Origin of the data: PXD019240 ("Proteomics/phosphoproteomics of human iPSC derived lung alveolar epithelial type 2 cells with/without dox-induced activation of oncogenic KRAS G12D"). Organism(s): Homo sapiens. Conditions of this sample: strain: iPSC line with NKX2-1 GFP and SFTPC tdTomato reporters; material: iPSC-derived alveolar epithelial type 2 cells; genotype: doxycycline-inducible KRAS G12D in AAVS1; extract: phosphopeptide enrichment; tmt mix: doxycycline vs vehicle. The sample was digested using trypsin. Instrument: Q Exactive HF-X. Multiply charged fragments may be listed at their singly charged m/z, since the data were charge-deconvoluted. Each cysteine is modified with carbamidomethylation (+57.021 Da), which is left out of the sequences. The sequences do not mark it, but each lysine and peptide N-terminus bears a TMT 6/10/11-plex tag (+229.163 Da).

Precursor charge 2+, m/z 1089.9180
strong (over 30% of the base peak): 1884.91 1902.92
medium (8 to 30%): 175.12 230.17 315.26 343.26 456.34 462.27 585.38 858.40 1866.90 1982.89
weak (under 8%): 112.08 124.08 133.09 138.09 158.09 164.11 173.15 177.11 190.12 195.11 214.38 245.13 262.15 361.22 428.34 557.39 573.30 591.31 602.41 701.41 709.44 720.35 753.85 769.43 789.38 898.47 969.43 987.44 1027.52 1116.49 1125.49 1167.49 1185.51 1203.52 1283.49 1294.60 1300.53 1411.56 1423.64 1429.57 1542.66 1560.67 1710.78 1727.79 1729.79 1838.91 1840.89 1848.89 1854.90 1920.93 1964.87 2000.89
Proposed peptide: LLEDS[Phospho]EES[Phospho]S[Phospho]EETVSR (0.95)
Molecular formula: C76[13C]4H135N19[15N]O44P3
Calculated mass: 2177.8258 Da
Precursor mass error: -2.0 ppm
Share of listed intensity explained: 34%
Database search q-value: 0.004
From protein: Pre-mRNA-splicing factor ATP-dependent RNA helicase DHX16 (DHX16, O60231)
Position in protein: 99-113
Taxon: Homo sapiens
Measured neutral mass: 2177.821 Da
Ion assignments: 230.17 tag ion | 343.26 b1 | 456.34 b2 | 315.26 a1 | 585.38 b3 | 175.12 y1 | 462.27 y4 | 591.31 y5 | 262.15 y2 | 1027.52 b7-H3PO4 | 769.43 b5-H3PO4 | 898.47 b6-H3PO4 | 361.22 y3 | 245.13 y2-NH3 | 720.35 y6 | 789.38 y7-H3PO4 | 158.09 y1-NH3 | 428.34 a2 | 1125.49 b7 | 557.39 a3 | 573.30 y5-H2O